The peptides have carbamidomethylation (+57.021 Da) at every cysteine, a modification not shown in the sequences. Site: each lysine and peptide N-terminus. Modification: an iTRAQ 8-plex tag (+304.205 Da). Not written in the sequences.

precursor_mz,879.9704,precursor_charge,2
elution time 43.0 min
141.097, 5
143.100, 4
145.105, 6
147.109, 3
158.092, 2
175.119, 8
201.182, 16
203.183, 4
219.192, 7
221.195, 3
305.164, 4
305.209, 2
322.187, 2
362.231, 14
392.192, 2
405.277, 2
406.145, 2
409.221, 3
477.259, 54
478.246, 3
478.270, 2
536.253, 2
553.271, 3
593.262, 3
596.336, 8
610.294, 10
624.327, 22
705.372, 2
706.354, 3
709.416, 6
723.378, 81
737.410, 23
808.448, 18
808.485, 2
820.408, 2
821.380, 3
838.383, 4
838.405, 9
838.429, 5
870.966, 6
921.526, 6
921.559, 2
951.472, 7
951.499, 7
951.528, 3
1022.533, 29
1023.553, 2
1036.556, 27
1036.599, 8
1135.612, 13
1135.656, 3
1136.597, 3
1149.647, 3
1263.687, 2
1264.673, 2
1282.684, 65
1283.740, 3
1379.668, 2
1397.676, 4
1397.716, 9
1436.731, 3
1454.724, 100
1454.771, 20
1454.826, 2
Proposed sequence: GDFIALDLGGSSFR
Confidence: near certain
Bond coverage: 13 of 13 | Protein: hexokinase (HK1, A0ABI7Y7U3) | Residues: 217-230 | Order not shown by the fragments: none
Annotation:
158.092 y1-17
175.119 y1
305.164 y2-17
322.187 y2
362.231 b1
392.192 y3-17
409.221 y3
477.259 b2
478.246 y4-18
536.253 y5-17
553.271 y5
593.262 y6-17
596.336 a3
610.294 y6
624.327 b3
705.372 y7-18
706.354 y7-17
709.416 a4
723.378 y7
737.410 b4
808.448 b5
820.408 y8-18
821.380 y8-17
838.405 y8
870.966 precursor-18(2+)
921.526 b6
951.499 y9
1022.533 y10
1036.556 b7
1135.612 y11
1149.647 b8
1263.687 b10
1264.673 y12-18
1282.684 y12
1379.668 y13-18
1397.716 y13

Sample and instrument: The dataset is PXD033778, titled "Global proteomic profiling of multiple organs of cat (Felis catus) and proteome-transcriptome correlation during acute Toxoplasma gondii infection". Organism(s): Felis catus. Sample details: time: 7 days post-infection. For digestion, trypsin was used. Measurements were performed with TripleTOF 5600 as the instrument.